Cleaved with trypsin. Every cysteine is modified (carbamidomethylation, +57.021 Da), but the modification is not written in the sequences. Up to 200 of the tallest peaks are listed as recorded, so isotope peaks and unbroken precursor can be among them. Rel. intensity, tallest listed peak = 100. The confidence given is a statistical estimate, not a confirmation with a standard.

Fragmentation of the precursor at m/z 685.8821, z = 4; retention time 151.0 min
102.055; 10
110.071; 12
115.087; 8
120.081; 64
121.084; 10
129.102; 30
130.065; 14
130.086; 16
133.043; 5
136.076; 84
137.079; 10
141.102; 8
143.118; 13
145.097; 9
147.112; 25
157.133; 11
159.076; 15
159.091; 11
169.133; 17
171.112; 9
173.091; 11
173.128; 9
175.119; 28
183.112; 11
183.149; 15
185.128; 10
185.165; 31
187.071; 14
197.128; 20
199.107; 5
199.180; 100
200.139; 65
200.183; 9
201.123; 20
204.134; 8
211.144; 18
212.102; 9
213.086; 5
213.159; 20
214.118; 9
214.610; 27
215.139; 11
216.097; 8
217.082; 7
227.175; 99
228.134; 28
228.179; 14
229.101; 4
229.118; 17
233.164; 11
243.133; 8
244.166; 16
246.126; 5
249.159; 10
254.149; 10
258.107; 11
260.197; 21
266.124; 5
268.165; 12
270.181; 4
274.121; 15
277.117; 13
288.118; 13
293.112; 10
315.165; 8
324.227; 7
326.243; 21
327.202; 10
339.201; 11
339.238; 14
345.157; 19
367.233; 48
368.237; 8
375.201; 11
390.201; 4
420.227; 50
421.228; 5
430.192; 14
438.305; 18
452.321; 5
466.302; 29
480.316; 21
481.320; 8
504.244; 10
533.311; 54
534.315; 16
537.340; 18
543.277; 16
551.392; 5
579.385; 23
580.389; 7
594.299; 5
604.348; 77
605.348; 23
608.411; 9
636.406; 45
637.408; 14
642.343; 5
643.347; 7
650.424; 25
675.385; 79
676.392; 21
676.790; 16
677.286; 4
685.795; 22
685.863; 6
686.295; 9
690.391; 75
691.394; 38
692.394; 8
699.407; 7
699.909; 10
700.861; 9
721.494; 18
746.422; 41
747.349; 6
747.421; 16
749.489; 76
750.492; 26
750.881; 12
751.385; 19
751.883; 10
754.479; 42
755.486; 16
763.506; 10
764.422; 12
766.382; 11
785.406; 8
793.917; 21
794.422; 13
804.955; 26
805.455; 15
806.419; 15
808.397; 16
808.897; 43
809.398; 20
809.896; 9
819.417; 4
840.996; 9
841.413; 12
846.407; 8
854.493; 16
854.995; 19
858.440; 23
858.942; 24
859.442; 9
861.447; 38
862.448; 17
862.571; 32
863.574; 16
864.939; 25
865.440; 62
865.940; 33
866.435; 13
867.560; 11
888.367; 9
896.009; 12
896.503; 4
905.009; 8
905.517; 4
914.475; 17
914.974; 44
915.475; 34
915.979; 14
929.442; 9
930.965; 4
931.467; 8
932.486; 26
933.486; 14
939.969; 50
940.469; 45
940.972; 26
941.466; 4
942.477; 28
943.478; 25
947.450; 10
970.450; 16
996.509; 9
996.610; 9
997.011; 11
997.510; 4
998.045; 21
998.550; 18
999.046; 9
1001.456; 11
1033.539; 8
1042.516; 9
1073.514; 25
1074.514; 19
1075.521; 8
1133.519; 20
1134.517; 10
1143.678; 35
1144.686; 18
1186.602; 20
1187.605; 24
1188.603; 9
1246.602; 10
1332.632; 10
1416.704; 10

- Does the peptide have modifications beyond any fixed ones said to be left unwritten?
  Nope.

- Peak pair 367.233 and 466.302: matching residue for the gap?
  Gap 99.069: valine (V), residue mass 99.068.

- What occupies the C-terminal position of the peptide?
  The residue is lysine (K).

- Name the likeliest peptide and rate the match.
  VPLGVIGIIYESRPNVTADAAALCLK (confidence 98%)

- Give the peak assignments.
  136.076 = imm. Y | 675.385 = y6+ | 604.348 = y5+ | 749.489 = b8+ | 533.311 = y4+ | 420.227 = y3+ | 939.969 = y17++ | 367.233 = b4+ | 636.406 = b7+ | 940.469 = y17++ iso1 | 746.422 = y7+ | 861.447 = y8+ | 862.571 = b9+ | 129.102 = y1-H2O+ | 466.302 = b5+ | 932.486 = y9+ | 750.492 = b8+ iso1 | 940.972 = y17++ iso2 | 804.955 = b15++ | 147.112 = y1+ | 858.942 = y16++ iso1 | 605.348 = y5+ iso1 | 858.440 = y16++ | 579.385 = b6+ | 260.197 = y2+ | 793.917 = y15++ | 480.316 = internal PLGVI | 998.045 = b19++ | 676.392 = y6+ iso1 | 197.128 = b2+ | 854.995 = b16++ iso1 | 345.157 = internal ALC | 998.550 = b19++ iso1 | 438.305 = a5+ | 537.340 = internal PLGVIG | 721.494 = a8+ | 914.475 = y9-H2O+ | 862.448 = y8+ iso1 | 169.133 = a2+ | 130.086 = y1-NH3+ | 747.421 = y7+ iso1 | 854.493 = b16++ | 534.315 = y4+ iso1 | 863.574 = b9+ iso1 | 805.455 = b15++ iso1 | 339.238 = a4+ | 637.408 = b7+ iso1 | 933.486 = y9+ iso1 | 794.422 = y15++ iso1 | 288.118 = internal TAD | 896.009 = b17-H2O++ | 268.165 = internal PLG | 997.011 = y18++ iso1 | 258.107 = internal ADA | 327.202 = internal GVIG | 699.909 = b13++ iso1 | 102.055 = imm. E | 137.079 = imm. Y iso1 | 859.442 = y16++ iso2 | 214.118 = internal AAA | 996.509 = y18++ | 608.411 = a7+ | 999.046 = b19++ iso2 | 481.320 = internal PLGVI iso1 | 905.009 = b17++ | 368.237 = b4+ iso1 | 931.467 = y17-H2O++ iso1 | 315.165 = internal NVT | 1033.539 = y10+ | 785.406 = y15-NH3++ | 699.407 = b13++ | 580.389 = b6+ iso1 | 133.043 = imm. C(cam) | 551.392 = a6+ | 421.228 = y3+ iso1 | 930.965 = y17-H2O++ | 997.510 = y18++ iso2 | 896.503 = b17-H2O++ iso1 | 270.181 = internal LGV | 941.466 = y17++ iso3 | 905.517 = b17++ iso1

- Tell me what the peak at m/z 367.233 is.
  m/z 367.233 is assigned as b4+, that is, the first 4 residues (VPLG), charge 1+.